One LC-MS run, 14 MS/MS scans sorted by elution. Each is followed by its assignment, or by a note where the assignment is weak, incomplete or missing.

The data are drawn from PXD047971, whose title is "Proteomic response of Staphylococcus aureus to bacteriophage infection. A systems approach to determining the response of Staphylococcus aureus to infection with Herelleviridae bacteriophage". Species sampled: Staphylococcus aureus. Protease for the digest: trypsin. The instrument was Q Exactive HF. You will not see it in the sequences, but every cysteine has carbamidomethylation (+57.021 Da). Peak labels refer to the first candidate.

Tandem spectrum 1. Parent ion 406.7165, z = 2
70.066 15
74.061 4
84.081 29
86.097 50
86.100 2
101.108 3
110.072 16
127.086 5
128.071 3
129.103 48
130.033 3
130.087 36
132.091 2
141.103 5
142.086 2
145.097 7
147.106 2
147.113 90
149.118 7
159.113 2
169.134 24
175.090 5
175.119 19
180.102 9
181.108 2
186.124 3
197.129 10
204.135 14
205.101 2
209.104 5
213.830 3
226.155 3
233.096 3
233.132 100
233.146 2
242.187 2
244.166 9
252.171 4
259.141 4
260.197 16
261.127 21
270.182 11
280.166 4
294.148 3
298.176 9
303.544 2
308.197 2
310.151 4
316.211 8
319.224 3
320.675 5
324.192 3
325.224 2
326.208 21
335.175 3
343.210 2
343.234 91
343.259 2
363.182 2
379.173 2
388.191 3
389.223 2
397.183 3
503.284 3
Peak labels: imm. P (70.066) | a1 (74.061) | imm. K-NH3 (84.081) | imm. K (101.108) | imm. H (110.072) | y1-H2O (129.103) | y1-NH3 (130.087) | a2 (145.097) | y1 (147.113) | y2-H2O (226.155) | y2 (244.166) | b3 (310.151) | y6++ (320.675) | b4-H2O (363.182) | HAST internal (397.183) | y5 (503.284)
Candidates:
1) TAHASTPK - outside chance
Measured neutral mass: 811.418 Da

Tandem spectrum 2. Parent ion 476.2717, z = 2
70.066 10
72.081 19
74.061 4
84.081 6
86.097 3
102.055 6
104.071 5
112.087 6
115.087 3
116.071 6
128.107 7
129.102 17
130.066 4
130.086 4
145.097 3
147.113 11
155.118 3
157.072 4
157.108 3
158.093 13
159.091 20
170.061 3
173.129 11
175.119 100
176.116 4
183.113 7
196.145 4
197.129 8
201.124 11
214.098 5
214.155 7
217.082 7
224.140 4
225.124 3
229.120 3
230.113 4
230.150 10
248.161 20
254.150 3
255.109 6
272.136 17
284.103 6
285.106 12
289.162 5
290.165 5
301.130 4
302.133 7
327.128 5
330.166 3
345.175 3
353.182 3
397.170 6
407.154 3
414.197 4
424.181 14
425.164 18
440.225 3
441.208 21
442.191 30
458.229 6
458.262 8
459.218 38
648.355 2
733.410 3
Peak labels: no ion series assigned
Candidates: unknown
Measured neutral mass: 950.529 Da

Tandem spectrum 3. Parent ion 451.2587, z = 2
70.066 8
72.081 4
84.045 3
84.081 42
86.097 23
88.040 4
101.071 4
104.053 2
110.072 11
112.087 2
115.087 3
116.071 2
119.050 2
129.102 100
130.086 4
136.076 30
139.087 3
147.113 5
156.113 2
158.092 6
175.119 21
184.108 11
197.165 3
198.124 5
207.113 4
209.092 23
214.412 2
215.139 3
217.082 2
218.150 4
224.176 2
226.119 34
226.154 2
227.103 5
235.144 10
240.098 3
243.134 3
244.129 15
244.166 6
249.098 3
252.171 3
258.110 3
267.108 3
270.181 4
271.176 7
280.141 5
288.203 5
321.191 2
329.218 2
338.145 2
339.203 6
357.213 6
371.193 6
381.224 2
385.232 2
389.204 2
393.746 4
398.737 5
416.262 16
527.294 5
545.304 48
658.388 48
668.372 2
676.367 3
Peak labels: imm. E-H2O (84.045) | imm. K-NH3 (84.081) | imm. L/I (86.097) | a1 (88.040) | imm. Q (101.071) | imm. R-NH3 (112.087) | y1-NH3 (158.092) | y1 (175.119) | IE-CO internal (215.139) | b2-H2O (226.119) | b2-NH3 (227.103) | EQ-H2O internal (240.098) | IE internal (243.134) | b2 (244.129) | EQ internal (258.110) | y2-NH3 (271.176) | y2 (288.203) | a3 (329.218) | b3-H2O (339.203) | b3 (357.213) | IEQ internal (371.193) | y6-NH3++ (385.232) | y6++ (393.746) | y3 (416.262) | y4-H2O (527.294) | y4 (545.304) | y5 (658.388)
Candidates:
1) DKIEQLR - probable
Formula: C38H68N12O13 | Error: -0.0 ppm | Measured neutral mass: 900.503 Da

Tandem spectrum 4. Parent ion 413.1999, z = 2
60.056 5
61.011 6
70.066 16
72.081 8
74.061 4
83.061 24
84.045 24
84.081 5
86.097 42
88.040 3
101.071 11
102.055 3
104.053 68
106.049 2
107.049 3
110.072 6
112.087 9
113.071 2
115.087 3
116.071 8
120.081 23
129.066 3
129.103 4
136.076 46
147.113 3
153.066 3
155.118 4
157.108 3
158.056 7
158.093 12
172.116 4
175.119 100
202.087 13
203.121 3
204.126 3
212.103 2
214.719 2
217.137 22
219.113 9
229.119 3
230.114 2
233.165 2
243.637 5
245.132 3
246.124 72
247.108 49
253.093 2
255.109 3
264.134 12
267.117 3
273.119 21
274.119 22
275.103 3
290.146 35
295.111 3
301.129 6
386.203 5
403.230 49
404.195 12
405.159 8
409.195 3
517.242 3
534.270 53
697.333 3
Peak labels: no ion series assigned
Candidates: no confident match
Measured neutral mass: 824.385 Da

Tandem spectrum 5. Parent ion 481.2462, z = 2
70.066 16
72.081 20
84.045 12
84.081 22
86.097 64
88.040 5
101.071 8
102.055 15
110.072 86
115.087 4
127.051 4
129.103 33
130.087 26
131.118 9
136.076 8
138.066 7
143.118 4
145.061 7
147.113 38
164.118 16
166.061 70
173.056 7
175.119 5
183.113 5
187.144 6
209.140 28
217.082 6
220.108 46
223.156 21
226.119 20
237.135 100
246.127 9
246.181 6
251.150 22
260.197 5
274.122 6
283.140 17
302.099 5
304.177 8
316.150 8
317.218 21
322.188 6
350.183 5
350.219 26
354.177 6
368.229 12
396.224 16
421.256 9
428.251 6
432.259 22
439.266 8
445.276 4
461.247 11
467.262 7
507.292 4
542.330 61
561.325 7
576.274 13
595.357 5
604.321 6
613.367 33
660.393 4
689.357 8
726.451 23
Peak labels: imm. V (72.081) | imm. E-H2O (84.045) | imm. K-NH3 (84.081) | a1 (88.040) | imm. E (102.055) | y1-H2O (129.103) | y1-NH3 (130.087) | a2 (145.061) | y1 (147.113) | b2 (173.056) | y2 (246.181) | b3 (302.099) | y6-NH3++ (322.188) | y5 (561.325) | y6 (660.393)
Candidates:
1) DGEVSEVVK - favoured
Measured neutral mass: 960.478 Da

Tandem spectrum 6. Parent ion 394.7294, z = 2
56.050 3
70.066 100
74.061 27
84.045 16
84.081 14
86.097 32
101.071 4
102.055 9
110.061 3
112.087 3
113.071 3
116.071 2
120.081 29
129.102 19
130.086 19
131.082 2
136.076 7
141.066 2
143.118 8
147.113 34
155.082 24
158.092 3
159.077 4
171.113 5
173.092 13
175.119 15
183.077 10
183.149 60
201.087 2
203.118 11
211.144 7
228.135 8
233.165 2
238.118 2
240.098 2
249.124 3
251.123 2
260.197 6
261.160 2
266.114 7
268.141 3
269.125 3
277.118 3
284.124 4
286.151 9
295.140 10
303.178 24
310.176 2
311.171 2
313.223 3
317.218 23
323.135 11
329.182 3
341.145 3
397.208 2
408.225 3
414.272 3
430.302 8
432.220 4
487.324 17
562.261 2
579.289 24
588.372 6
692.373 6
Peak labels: imm. T (74.061) | imm. E-H2O (84.045) | imm. K-NH3 (84.081) | imm. L/I (86.097) | a1 (102.055) | y1-H2O (129.102) | y1-NH3 (130.086) | y1 (147.113) | a2 (173.092) | b2-H2O (183.077) | b2 (201.087) | GLG internal (228.135) | y2 (260.197) | b3-H2O (284.124) | y3 (317.218) | TGLG internal (329.182) | b4-H2O (341.145) | y4 (430.302) | y5 (487.324) | y6 (588.372)
Candidates:
1) EATGLGLK - probable
Formula: C34H61N9O12 | Error: +0.4 ppm | Measured neutral mass: 787.444 Da

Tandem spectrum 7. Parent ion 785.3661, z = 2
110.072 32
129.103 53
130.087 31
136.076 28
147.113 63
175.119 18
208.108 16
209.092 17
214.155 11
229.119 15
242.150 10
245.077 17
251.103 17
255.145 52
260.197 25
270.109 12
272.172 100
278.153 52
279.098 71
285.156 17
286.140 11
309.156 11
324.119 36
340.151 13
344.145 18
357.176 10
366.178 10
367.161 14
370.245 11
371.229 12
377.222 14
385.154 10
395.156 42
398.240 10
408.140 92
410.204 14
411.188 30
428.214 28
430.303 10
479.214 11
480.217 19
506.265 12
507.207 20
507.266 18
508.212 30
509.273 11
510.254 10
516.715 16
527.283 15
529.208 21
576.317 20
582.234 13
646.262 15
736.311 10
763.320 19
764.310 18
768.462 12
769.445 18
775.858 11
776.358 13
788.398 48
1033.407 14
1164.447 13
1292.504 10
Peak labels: no ion series assigned
Candidates: unassigned
Measured neutral mass: 1568.718 Da

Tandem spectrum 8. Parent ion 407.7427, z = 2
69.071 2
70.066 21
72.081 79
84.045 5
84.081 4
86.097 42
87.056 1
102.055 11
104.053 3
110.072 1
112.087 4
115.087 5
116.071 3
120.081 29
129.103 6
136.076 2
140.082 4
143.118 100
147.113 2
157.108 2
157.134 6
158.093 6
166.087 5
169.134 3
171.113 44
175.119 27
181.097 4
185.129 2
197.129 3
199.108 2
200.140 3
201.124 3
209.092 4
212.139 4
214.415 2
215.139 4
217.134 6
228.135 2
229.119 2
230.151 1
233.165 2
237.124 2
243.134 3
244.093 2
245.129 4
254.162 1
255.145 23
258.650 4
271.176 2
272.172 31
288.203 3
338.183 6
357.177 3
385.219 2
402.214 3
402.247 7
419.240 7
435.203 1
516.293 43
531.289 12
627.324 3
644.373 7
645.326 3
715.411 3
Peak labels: imm. V (72.081) | imm. E-H2O (84.045) | imm. L/I (86.097) | imm. N (87.056) | imm. E (102.055) | imm. R-NH3 (112.087) | a2 (143.118) | y1-H2O (157.108) | AI-CO internal (157.134) | y1-NH3 (158.093) | b2 (171.113) | y1 (175.119) | AI internal (185.129) | NL-CO internal (200.140) | IE-CO internal (215.139) | NL internal (228.135) | IE internal (243.134) | EN internal (244.093) | y2-NH3 (271.176) | y2 (288.203) | IEN internal (357.177) | y3-NH3 (385.219) | y3 (402.247) | y4 (531.289) | y5 (644.373) | y6 (715.411)
Candidates:
1) VAIENLR - probable
Formula: C35H63N11O11 | Error: -0.0 ppm | Measured neutral mass: 813.471 Da

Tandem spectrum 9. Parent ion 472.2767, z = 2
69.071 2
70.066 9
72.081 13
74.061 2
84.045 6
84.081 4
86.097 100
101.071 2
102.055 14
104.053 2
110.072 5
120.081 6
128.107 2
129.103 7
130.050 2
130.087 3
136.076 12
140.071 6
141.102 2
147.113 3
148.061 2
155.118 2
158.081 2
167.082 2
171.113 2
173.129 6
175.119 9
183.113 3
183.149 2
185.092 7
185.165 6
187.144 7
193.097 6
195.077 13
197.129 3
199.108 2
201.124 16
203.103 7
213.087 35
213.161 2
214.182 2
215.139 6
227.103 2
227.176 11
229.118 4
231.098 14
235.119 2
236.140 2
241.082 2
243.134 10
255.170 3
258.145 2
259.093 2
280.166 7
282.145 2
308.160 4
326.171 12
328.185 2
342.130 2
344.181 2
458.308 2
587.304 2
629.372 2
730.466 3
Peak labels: no ion series assigned
Candidates: no peptide assigned
Measured neutral mass: 942.539 Da

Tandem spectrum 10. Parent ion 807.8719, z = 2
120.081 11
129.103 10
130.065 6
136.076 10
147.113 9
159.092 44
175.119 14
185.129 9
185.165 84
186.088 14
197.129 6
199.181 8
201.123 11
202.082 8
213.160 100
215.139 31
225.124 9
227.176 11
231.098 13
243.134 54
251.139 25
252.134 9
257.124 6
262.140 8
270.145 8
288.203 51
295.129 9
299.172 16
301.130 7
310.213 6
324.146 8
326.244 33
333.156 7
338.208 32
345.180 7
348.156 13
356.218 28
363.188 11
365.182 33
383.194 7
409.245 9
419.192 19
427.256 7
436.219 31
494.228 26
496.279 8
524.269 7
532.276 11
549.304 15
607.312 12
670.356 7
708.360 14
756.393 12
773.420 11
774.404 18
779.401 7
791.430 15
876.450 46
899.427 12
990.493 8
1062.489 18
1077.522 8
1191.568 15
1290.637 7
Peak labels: no ion series assigned
Candidates: unidentified
Measured neutral mass: 1613.729 Da
Seems to contain ions of: VILVNSNPATIMTDK, charge 2, m/z 808.44; its peaks: y1 (147.113) | b2 (213.160) | y2 (262.140) | b3 (326.244) | y3 (363.188) | y4 (494.228) | y5 (607.312) | y6 (708.360) | y7 (779.401) | y8 (876.450) | y9 (990.493) | y10 (1077.522) | y11 (1191.568) | y12 (1290.637)

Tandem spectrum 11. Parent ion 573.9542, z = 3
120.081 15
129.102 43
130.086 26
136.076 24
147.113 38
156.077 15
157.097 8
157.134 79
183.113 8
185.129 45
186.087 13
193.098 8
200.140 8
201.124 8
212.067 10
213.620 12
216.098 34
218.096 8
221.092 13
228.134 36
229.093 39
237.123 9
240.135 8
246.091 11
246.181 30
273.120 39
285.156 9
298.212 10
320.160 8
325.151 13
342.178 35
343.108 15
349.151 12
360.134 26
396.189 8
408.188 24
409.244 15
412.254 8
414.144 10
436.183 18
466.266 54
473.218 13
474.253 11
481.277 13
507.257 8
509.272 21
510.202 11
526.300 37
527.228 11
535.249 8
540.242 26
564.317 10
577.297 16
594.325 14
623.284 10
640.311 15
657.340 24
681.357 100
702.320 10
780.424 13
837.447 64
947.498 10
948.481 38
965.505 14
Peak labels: no ion series assigned
Candidates: unknown
Measured neutral mass: 1718.841 Da
Seems to contain ions of: ALLNNMVQGVSQGYVK, charge 3, m/z 574.31; its peaks: y1 (147.113) | b2 (185.129) | y2 (246.181) | b3 (298.212) | y3 (409.244) | b4 (412.254) | y4 (466.266) | b5 (526.300) | y5 (594.325) | b6 (657.340) | y6 (681.357) | y7 (780.424) | y8 (837.447) | y9 (965.505)

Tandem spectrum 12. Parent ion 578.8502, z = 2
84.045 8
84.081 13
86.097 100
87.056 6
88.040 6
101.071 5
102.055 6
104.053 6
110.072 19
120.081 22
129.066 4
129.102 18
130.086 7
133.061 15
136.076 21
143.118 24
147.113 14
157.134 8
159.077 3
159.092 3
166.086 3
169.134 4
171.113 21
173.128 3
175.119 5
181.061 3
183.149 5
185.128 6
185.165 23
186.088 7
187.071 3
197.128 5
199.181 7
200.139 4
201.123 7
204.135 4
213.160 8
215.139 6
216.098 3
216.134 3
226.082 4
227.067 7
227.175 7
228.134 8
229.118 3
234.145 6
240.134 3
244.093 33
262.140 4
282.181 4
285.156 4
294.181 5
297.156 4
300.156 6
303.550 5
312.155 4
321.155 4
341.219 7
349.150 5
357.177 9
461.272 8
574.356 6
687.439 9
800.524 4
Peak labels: imm. Q-NH3 (84.045) | imm. K-NH3 (84.081) | imm. L/I (86.097) | a1 (88.040) | imm. Q (101.071) | y1-H2O (129.102) | y1-NH3 (130.086) | y1 (147.113) | a2 (216.098) | y2-H2O (216.134) | b2-H2O (226.082) | b2-NH3 (227.067) | IGG internal (228.134) | y2 (234.145) | b2 (244.093) | LIGG internal (341.219) | b3 (357.177) | y5 (461.272) | y6 (574.356) | y7 (687.439) | y8 (800.524)
Candidates:
1) DQLILIGGLSK - probable
Formula: C52H93N13O16 | Error: -0.4 ppm | Measured neutral mass: 1155.686 Da

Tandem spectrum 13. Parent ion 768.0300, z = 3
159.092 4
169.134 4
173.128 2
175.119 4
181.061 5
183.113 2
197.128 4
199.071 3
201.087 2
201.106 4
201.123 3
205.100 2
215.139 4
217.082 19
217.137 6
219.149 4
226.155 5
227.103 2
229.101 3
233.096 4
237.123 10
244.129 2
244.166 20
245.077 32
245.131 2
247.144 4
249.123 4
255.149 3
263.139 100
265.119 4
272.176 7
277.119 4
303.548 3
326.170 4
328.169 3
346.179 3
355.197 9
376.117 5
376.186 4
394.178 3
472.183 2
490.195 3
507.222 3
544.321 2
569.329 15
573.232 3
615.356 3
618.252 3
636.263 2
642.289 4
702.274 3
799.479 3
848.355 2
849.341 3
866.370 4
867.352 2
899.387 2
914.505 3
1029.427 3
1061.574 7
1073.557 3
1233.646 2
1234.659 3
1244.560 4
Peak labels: a2 (217.082) | y2-H2O (226.155) | y2 (244.166) | b2 (245.077) | IDP internal (326.170) | MLT-H2O internal (328.169) | MLT internal (346.179) | y3-H2O (355.197) | b3 (376.117) | y5 (569.329) | y9 (1073.557)
Candidates:
1) DEMLTMIEEHFEIDPVEPK - uncertain
2) DEMLTMIEQHFEIDPVEPK via the M+1 peak - outside chance
Different peptides fit this precursor.
Measured neutral mass: 2301.068 Da

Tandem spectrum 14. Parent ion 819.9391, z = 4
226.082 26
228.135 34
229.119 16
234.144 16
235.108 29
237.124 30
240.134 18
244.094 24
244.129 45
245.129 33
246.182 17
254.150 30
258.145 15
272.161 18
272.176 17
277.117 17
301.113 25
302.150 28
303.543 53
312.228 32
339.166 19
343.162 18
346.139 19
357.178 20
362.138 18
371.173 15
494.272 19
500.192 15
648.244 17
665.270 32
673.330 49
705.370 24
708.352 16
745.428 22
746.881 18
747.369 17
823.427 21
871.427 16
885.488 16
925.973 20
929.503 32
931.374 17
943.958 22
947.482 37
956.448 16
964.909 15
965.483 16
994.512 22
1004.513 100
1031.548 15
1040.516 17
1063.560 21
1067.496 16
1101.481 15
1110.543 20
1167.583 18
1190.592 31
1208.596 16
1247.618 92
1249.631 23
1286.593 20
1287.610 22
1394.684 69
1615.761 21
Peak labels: no ion series assigned
Candidates: not identified
Measured neutral mass: 3275.727 Da